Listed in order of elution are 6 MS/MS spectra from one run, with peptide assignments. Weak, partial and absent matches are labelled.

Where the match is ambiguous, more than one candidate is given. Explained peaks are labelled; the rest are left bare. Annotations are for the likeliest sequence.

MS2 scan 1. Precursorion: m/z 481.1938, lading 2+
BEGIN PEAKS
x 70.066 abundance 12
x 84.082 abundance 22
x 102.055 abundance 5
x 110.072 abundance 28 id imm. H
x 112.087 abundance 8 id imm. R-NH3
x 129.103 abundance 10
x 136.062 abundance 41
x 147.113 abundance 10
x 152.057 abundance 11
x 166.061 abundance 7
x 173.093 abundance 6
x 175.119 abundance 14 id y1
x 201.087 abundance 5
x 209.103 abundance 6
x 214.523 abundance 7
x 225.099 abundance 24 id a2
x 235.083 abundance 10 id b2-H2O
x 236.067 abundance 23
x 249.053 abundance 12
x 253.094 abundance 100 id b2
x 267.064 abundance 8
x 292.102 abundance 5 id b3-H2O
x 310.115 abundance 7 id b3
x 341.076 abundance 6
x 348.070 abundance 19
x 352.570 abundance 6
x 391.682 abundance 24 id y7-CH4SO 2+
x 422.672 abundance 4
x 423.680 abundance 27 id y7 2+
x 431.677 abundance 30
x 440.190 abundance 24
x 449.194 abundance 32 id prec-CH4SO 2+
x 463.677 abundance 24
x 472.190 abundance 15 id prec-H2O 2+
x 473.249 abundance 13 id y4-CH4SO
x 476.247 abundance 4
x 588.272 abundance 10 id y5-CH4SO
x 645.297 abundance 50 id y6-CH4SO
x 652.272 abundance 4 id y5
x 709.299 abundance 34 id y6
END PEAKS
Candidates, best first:
* DHGDM[+15.9949]TNR | 0.99
PTMs: oxidation on M5 | Protein match: Pre-mRNA-processing-splicing factor 8 (PRPF8, Q6P2Q9) | Neutral mass: 960.373 Da

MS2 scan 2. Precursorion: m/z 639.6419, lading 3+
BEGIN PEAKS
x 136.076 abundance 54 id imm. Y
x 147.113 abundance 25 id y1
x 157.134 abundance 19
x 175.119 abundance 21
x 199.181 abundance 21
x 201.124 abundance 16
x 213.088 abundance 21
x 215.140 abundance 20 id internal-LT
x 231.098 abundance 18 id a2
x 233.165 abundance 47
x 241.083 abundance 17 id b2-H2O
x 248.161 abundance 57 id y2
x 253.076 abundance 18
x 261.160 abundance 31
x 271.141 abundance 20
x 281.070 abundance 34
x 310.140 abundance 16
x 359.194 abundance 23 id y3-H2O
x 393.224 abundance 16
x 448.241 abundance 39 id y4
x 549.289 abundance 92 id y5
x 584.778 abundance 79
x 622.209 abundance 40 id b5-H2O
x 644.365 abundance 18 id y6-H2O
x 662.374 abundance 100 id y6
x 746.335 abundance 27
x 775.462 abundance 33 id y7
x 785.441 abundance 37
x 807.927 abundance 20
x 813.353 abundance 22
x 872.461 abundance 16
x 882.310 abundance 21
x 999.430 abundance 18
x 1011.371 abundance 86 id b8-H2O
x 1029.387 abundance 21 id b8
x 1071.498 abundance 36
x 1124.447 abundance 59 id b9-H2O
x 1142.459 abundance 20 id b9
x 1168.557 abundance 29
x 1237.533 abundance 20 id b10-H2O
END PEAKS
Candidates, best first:
* EEDEHPYELLLTAETK | 0.90
PTMs: none | Protein match: Ankyrin repeat and SAM domain-containing protein 1A (ANKS1A, Q92625) | Neutral mass: 1915.904 Da

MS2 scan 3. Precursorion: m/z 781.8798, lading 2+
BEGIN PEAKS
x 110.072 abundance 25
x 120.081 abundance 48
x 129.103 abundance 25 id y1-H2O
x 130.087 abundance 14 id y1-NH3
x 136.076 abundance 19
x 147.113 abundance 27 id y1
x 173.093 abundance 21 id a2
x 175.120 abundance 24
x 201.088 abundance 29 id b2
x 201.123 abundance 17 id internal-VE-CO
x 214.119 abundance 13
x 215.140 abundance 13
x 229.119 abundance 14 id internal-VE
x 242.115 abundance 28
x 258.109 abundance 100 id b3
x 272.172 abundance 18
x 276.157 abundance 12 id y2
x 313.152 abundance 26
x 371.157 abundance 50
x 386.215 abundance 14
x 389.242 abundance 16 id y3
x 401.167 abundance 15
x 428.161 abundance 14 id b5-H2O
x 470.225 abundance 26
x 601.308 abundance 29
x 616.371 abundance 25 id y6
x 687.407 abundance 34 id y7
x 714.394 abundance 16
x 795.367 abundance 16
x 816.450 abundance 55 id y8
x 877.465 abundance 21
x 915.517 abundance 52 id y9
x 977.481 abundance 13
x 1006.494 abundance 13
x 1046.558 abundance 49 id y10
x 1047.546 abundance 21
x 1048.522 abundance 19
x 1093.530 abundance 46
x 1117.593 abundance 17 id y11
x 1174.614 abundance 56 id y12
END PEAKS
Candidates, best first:
* AEGMGAMVEAGGLLEK | 0.99
PTMs: none | Protein match: Apolipoprotein B receptor (APOBR, Q0VD83) | Neutral mass: 1561.745 Da

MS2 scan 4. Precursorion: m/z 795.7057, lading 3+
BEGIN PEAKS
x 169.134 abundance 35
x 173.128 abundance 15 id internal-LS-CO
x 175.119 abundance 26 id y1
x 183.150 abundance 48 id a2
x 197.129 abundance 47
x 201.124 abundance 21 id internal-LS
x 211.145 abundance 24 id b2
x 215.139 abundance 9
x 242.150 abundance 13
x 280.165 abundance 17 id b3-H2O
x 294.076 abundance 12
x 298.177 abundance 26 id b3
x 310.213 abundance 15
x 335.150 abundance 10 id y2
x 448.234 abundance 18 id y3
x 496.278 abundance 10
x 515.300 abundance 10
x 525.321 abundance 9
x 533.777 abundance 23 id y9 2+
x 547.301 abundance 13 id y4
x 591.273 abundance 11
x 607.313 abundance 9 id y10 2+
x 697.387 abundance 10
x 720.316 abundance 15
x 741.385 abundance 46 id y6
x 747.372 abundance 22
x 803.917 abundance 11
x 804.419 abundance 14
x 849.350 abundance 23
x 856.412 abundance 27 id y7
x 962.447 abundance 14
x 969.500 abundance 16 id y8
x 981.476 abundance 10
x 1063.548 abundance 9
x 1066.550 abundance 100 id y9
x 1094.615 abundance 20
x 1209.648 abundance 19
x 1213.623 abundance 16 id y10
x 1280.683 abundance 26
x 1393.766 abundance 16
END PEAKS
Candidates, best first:
* PLSIEADDNGC[+57.0215]FPLDGHVLC[+57.0215]R | 0.90
PTMs: carbamidomethylation on C11 and carbamidomethylation on C20 | Neutral mass: 2384.095 Da

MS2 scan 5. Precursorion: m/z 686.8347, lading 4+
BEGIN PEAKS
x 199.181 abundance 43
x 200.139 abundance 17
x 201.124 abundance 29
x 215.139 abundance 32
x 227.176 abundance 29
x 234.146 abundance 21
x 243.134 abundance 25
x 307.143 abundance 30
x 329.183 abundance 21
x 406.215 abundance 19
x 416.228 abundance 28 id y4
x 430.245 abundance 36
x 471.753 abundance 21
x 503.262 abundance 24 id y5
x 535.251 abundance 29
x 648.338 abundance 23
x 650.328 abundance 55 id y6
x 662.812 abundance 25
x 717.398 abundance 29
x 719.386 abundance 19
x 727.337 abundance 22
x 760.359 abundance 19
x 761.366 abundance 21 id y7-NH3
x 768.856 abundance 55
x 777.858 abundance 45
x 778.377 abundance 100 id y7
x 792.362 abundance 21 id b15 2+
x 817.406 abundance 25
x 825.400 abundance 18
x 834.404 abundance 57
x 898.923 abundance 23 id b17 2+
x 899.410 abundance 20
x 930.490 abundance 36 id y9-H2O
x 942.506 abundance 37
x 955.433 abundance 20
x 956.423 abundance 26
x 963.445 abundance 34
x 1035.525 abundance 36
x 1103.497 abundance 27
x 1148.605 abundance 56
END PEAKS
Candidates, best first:
* VPATALC[+57.0215]VFDAHDGEVNAVQFSPGSR | 0.60
Neutral mass: 2743.310 Da

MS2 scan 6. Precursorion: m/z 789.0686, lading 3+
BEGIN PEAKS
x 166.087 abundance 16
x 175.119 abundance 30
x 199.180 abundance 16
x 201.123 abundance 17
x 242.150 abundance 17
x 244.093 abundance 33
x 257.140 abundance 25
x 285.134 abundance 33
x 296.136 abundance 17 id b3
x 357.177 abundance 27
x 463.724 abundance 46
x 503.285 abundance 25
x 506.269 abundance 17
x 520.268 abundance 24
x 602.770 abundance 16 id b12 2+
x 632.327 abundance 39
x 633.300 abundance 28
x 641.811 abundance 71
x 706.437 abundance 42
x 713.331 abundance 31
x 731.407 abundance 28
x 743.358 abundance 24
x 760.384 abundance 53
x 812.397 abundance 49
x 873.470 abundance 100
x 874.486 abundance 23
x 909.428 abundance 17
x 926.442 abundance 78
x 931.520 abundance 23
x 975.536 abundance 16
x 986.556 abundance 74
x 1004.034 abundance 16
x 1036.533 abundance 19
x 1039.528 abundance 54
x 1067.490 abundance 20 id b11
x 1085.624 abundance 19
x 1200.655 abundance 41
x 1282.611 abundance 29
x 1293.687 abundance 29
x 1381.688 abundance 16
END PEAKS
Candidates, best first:
* TGHGGPQFVADHPFLFLIM[+15.9949]HK | 0.60
Neutral mass: 2364.184 Da

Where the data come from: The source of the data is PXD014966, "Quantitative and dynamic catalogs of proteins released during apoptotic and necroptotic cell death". The biological source of the sample is Homo sapiens. Sample details: time: 7 h; method: label-free. Proteolytic enzyme: trypsin. The spectra were recorded with HCD fragmentation.